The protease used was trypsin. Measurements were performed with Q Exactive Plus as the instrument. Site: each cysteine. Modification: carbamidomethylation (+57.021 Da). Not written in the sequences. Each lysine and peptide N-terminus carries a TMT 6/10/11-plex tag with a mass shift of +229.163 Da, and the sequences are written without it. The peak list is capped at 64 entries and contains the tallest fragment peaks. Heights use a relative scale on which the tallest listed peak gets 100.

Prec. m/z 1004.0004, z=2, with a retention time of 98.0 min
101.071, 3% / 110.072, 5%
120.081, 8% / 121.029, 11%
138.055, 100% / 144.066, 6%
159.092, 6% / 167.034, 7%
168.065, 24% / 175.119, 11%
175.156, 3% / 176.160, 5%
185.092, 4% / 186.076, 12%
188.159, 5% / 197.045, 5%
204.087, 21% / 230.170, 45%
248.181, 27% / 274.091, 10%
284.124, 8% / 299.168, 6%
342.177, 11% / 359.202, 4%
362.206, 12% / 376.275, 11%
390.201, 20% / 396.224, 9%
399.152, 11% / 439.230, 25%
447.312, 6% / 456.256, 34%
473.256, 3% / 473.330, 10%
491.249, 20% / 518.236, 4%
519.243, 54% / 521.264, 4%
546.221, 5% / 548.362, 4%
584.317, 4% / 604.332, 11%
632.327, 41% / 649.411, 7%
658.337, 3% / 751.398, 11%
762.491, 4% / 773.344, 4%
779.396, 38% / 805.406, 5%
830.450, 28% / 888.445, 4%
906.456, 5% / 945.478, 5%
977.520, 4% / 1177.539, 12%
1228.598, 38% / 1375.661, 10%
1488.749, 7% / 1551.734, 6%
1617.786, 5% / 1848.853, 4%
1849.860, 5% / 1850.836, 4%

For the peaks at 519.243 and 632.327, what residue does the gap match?
Peak-to-peak difference 113.084; matches leucine or isoleucine (L/I), residue mass 113.084.

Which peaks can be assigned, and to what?
175.12 = y1; 359.20 = y3; 456.26 = y4; 584.32 = y5; 830.45 = y7; 945.48 = y8; 1228.60 = y11; 1375.66 = y12; 1488.75 = y13; 1617.79 = y14; 390.20 = b1; 519.24 = b2; 632.33 = b3; 779.40 = b4; 1177.54 = b8; 1551.73 = b11; 342.18 = y3-NH3; 439.23 = y4-NH3; 362.21 = a1; 491.25 = a2; 604.33 = a3; 751.40 = a4; 185.09 = int. PS; 284.12 = int. PGE; 399.15 = int. PGED; 546.22 = int. PGEDF; 101.07 = imm(Q); 120.08 = imm(F); 230.17 = tag ion

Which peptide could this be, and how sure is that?
CELFPGEDFVQPPSR
P(correct): 99%

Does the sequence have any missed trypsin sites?
None were missed.

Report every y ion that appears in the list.
y1, y3, y4, y5, y7, y8, y11, y12, y13 and y14.

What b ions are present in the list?
b1, b2, b3, b4, b8 and b11.